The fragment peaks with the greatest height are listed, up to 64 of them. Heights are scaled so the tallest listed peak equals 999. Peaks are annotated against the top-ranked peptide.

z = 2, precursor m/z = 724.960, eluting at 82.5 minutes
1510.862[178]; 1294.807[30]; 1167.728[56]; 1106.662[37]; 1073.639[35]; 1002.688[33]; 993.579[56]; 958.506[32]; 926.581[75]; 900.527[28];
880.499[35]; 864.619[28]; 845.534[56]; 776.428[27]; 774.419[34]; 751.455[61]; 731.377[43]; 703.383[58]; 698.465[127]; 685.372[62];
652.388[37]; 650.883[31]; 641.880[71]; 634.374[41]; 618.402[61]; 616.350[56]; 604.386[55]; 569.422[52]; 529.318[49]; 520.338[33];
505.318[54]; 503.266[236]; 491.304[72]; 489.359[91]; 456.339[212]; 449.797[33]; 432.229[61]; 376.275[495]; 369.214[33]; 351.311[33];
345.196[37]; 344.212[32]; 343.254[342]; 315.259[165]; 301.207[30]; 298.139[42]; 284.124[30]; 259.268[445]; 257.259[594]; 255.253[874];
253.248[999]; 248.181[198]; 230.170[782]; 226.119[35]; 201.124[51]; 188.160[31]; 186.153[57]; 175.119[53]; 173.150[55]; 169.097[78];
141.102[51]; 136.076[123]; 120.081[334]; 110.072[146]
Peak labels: 376.275 y1 +K[TMT6plex]; 491.304 y2 +D; 604.386 y3 +L; 751.455 y4 +F; 880.499 y5 +E; 993.579 y6 +I; 1106.662 y7 +I; 343.254 b1 +[TMT6plex]-L; 456.339 b2 +I; 569.422 b3 +I; 698.465 b4 +E; 845.534 b5 +F; 1073.639 b7 +LD; 315.259 a1; 120.081 immonium F; 230.170 whole tag
Suggested sequence: [TMT6plex]-LIIEFLDK[TMT6plex] [firm]
Mods: a TMT 6/10/11-plex tag on the N-terminus and a TMT 6/10/11-plex tag on K8; Calculated monoisotopic mass: 1447.9056 Da; Matched intensity: 34%; Backbone bonds with an ion: 7 of 7; Organism: Pisum sativum; Residues whose order the peaks leave open: none

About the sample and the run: The sample material stems from Lathyrus oleraceus subsp. oleraceus. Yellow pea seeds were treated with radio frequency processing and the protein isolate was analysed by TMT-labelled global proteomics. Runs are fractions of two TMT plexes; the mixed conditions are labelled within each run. The sample: material: seed protein isolate. The peptides come from proteins digested with trypsin. Instrument = Q Exactive.